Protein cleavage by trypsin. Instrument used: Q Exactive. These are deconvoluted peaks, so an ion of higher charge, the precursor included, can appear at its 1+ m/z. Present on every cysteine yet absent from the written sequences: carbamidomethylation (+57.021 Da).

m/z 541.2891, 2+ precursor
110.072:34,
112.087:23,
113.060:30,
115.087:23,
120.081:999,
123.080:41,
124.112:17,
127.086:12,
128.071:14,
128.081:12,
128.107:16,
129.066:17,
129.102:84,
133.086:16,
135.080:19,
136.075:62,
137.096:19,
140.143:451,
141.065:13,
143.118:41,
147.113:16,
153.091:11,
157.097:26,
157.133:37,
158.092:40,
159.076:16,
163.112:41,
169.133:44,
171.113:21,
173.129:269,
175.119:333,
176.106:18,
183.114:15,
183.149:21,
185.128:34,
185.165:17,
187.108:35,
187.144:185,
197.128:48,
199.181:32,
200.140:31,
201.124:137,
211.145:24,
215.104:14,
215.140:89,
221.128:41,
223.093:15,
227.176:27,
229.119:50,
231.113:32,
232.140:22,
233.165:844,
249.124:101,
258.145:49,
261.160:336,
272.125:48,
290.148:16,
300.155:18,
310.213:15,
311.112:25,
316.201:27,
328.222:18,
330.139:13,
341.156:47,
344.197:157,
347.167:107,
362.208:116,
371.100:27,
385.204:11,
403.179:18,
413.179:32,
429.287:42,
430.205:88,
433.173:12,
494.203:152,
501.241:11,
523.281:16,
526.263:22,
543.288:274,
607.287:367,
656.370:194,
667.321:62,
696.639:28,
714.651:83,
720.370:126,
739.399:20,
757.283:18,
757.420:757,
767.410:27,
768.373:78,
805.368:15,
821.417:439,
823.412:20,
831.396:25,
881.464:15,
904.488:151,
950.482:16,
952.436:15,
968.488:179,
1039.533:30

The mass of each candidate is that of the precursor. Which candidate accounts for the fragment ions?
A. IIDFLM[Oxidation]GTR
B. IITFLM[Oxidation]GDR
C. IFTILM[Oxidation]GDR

C.

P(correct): 99%
Matched peaks:
mz,ion
112.087,imm(R-NH3)
120.081,imm(F)
158.092,y1-NH3
175.119,y1
187.144,TI-CO internal
197.128,TI-H2O internal
199.181,IL-CO internal
215.140,TI internal
221.128,FT-CO internal
227.176,IL internal
231.113,FT-H2O internal
233.165,a2
249.124,FT internal
261.160,b2
290.148,y2
310.213,TIL-H2O internal
328.222,TIL internal
330.139,y3-NH3
344.197,b3-H2O
347.167,y3
362.208,b3
430.205,y4-CH4SO
433.173,LM[Oxidation]GD internal
494.203,y4
543.288,y5-CH4SO
607.287,y5
656.370,y6-CH4SO
720.370,y6
757.420,y7-CH4SO
821.417,y7
904.488,y8-CH4SO
950.482,y8-H2O
968.488,y8